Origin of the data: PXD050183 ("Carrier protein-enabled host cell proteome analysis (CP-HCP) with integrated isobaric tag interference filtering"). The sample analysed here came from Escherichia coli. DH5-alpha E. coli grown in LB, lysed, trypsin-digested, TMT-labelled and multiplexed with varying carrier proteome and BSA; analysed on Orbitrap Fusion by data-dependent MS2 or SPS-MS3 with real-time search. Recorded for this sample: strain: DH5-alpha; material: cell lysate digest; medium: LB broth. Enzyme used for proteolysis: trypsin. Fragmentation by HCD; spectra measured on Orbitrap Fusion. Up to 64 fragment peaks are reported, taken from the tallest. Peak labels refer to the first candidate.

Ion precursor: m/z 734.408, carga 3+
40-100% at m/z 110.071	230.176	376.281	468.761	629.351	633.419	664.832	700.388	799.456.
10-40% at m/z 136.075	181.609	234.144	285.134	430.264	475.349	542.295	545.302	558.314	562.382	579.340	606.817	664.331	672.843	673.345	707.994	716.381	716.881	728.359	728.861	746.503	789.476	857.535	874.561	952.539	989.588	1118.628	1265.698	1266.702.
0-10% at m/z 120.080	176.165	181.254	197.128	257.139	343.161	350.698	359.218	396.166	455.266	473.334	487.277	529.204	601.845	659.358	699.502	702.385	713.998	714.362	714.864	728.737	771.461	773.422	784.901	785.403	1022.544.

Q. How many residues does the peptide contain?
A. Residue count: 17.

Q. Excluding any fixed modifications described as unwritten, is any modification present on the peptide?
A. Yes, record a TMT 6/10/11-plex tag on the N-terminus and a TMT 6/10/11-plex tag on K17.

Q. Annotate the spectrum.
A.
110.071 immonium H
120.080 immonium F
257.139 int HF-CO
285.134 int HF
359.218 b1
376.281 y1
468.761 b8²⁺
475.349 y2
487.277 b3
529.204 int HFED
542.295 b9²⁺
558.314 b4
562.382 y3
606.817 b10²⁺
629.351 b5
633.419 y4
664.331 b11²⁺
664.832 b11²⁺+i
700.388 b6
728.359 b12²⁺
728.737 precursor-NH3³⁺
728.861 b12²⁺+i
746.503 y5
771.461 a7
784.901 b13²⁺
785.403 b13²⁺+i
799.456 b7
857.535 y6-NH3
874.561 y6
989.588 y7
1118.628 y8
1265.698 y9
1266.702 y9+i

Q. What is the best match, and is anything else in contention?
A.
1. (+229.16)-EAGAAAVHFEDQLASVK(+229.16) (prob. 0.99)

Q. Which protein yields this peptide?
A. Isocitrate lyase (aceA, P0A9G6), residues 177 to 193.

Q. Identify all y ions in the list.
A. y1, y2, y3, y4, y5, y6, y7, y8 and y9.

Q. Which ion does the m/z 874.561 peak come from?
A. The identity of the m/z 874.561 peak is y6: the last 6 residues (QLASVK), charge 1+.